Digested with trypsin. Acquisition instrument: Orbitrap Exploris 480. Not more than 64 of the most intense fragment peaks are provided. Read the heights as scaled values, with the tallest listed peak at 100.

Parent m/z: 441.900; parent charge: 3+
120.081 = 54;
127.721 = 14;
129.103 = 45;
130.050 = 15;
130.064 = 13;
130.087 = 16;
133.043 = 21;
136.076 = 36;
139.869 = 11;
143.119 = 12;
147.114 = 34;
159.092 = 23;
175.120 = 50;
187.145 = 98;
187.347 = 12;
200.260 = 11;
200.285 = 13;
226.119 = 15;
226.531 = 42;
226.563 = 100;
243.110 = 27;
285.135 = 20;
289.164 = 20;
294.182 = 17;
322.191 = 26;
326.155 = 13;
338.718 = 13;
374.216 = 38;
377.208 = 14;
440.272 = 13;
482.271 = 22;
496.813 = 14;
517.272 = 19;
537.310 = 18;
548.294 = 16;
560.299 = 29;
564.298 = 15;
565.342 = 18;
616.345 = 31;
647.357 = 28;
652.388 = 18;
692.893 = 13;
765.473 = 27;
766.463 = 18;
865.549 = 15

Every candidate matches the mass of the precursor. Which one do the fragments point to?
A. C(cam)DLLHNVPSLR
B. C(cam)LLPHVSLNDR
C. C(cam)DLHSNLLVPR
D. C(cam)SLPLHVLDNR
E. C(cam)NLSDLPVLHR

Best fit: D
Compare the matched b and y ions: 1 for A, 2 for B, 1 for C, 6 for D and 1 for E.

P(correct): 0.98
Labelled peaks:
175.120 y1
289.164 y2
517.272 y4
616.345 y5
377.208 y6^2
482.271 y8^2
133.043 a1
Probably co-isolated: AIHPEVLWAQR/3 at m/z 440.58, with b3 322.191, y3 374.216, y4 560.299, b6 647.357